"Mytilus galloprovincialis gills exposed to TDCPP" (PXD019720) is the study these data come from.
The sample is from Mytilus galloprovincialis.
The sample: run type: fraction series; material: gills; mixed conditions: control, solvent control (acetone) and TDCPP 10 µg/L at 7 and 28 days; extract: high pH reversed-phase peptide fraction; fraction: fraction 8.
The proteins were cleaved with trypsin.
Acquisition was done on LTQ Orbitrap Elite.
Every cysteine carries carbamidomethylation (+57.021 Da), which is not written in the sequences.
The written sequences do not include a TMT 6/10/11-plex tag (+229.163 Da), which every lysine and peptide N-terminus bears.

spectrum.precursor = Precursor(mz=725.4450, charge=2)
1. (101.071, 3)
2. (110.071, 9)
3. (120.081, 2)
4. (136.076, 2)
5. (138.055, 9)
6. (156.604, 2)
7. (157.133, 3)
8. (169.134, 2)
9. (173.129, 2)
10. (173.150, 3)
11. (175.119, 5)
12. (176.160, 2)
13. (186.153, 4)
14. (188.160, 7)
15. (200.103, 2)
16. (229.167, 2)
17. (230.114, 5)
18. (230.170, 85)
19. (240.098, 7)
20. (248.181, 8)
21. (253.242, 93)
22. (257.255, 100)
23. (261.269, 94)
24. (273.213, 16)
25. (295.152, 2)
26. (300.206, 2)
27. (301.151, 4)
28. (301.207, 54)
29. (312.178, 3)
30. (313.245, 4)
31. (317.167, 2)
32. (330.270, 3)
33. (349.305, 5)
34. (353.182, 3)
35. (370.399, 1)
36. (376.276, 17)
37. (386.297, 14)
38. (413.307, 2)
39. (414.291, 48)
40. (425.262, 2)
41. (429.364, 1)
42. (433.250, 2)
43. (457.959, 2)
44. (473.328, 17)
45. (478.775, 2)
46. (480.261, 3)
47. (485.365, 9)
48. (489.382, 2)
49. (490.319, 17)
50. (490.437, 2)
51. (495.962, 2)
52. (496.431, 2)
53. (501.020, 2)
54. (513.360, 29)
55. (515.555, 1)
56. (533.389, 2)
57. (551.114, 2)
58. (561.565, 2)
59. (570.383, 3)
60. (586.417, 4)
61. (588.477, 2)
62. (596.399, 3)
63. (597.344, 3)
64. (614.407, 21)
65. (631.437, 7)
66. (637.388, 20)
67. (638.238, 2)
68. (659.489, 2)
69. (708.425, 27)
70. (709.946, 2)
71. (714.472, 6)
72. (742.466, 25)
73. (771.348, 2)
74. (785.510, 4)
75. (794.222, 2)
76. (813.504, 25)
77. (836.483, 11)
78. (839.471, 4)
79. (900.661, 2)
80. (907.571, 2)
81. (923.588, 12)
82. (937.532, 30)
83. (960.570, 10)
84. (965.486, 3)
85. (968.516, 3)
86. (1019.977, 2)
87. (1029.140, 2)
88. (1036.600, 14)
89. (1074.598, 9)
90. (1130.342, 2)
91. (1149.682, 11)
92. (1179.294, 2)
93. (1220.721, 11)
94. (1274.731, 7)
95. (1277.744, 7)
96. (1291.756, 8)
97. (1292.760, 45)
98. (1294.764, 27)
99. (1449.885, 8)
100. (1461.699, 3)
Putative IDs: {"ALVTQAFNK": "99%"}
Mods: only the fixed ones; Matched intensity: 46%; Backbone bonds with an ion: 8 of 8; Measured neutral mass: 1448.875 Da
Assignments: {"Imm-Q": 101.07, "Imm-F": 120.08, "tag ion": 230.17, "a1": 273.21, "internal TQA": 301.15, "b1": 301.21, "y1": 376.28, "a2": 386.30, "b2": 414.29, "a3": 485.37, "y2": 490.32, "b3": 513.36, "a4": 586.42, "b4-18": 596.40, "b4": 614.41, "y3": 637.39, "y4": 708.43, "a5": 714.47, "b5": 742.47, "a6": 785.51, "b6": 813.50, "y5": 836.48, "y6": 937.53, "b7": 960.57, "y7": 1036.60, "y8": 1149.68, "prec": 1449.89}